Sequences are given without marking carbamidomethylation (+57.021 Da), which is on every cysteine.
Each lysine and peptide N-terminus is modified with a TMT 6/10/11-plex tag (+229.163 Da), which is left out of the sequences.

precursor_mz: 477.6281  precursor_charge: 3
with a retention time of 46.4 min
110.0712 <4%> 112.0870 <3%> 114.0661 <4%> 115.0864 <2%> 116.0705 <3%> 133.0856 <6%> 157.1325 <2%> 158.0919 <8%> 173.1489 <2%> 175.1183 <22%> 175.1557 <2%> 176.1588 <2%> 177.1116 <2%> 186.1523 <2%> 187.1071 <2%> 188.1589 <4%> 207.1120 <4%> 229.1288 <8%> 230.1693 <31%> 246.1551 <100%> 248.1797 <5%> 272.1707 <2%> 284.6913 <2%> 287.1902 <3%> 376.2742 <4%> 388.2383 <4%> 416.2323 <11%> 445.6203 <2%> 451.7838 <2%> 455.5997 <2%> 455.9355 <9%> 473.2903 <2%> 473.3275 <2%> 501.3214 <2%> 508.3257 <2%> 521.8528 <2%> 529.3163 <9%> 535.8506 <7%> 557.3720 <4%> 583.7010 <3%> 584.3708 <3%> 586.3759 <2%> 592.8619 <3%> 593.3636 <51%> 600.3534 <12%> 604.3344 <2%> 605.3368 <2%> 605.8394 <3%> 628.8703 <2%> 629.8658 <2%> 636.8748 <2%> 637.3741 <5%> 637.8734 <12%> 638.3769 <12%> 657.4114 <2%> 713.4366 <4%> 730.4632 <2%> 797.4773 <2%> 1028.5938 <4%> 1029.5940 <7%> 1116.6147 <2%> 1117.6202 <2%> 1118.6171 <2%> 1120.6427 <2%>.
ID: GELALKDAR
Reliability: 99%
Modified residues: only the fixed ones | Chemical formula: C57[13C]8H113N15[15N]2O18 | Calculated mass: 1429.8659 Da | Share of listed intensity explained: 66% | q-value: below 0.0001 | Precursor neutral mass: 1429.862 Da
Fragment matches: [(175.1183, "y1"), (246.1551, "y2"), (451.7838, "y6^2"), (508.3257, "y7^2"), (287.1902, "b1"), (416.2323, "b2"), (529.3163, "b3"), (600.3534, "b4"), (713.4366, "b5"), (535.8506, "b6^2"), (593.3636, "b7^2"), (158.0919, "y1-17"), (229.1288, "y2-17"), (388.2383, "a2"), (501.3214, "a3"), (473.2903, "internal KD"), (586.3759, "internal LKD"), (657.4114, "internal ALKD"), (112.0870, "imm. R-17"), (230.1693, "whole tag")]

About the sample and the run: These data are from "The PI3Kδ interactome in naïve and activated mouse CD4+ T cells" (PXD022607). Sample origin: Mus musculus. Experimental condition: material: CD4+ T cell blasts; extract: streptavidin affinity purification; mixed: p110δ-AviTag vs control pull-down, unstimulated vs TCR-stimulated. Cleavage enzyme: trypsin. Setup: Q Exactive Plus, HCD.